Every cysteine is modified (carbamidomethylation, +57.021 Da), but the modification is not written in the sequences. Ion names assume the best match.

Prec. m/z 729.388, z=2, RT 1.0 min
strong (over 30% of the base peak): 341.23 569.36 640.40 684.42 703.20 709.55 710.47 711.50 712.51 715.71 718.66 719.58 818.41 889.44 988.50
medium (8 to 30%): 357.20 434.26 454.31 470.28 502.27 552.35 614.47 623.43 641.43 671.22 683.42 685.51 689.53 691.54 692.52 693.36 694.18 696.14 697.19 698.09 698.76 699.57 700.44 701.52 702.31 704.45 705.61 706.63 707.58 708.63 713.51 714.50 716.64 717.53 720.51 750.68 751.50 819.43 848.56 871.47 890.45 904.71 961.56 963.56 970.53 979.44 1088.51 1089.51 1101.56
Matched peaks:
ion	m/z
y_3 +MQR	434.26
y_7	818.41
y_8 +A	889.44
y_9 +V	988.50
y_10 +L	1101.56
b_3 +NLE	357.20
b_4 +L	470.28
b_5 +V	569.36
b_6 +A	640.40
y_8-H2O	871.47
y_9-H2O	970.53
b_5-NH3	552.35
b_6+i	641.43
y_7+i	819.43
y_8+i	890.45
Peptide call: NLELVASPSIMQR 0.90
Modifications: none; Chemical formula: C62H108N18O20S; Intensity explained: 28%; Bonds covered: 5 of 12; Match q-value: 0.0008; Residues the ladder does not order: N1-E3, S7-I10, M11-R13

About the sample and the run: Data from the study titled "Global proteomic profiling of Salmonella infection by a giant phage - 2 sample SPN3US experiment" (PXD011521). Enzyme: trypsin. The measurements were made on LTQ Orbitrap Velos. Fragment masses are of low resolution, good to about 0.5 m/z.